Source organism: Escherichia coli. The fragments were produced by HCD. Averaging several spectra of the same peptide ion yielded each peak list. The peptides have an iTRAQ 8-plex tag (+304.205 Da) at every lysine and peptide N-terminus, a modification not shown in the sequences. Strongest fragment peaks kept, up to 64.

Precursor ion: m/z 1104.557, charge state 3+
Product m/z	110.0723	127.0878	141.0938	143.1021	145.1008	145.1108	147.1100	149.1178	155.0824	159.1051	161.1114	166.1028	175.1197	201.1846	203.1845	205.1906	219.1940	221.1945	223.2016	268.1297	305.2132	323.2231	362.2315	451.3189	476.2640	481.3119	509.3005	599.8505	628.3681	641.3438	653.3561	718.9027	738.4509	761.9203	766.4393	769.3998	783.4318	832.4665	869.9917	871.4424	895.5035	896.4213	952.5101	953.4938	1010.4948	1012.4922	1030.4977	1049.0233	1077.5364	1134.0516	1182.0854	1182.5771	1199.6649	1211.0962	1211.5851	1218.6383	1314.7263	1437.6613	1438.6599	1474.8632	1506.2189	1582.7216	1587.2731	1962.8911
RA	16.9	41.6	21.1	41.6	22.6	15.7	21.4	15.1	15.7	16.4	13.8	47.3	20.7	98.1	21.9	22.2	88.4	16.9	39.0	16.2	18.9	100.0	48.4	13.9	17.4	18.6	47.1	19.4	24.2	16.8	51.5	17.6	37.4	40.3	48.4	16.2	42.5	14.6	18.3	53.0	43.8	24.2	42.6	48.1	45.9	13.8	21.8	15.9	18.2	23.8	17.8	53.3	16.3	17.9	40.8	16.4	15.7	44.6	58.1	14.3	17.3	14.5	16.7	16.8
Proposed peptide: GHRGFSGLQGPPGPPGSPGEQGPSGASGPAGPR
Confidence in the match: 60%
Assignments:
175.1197,y1 +R
641.3438,y7
769.3998,y9 +GA
953.4938,y11 +PS
1010.4948,y12 +G
362.2315,b1 +G
871.4424,y20-H2O^2
110.0723,Imm-H
305.2132,cleaved tag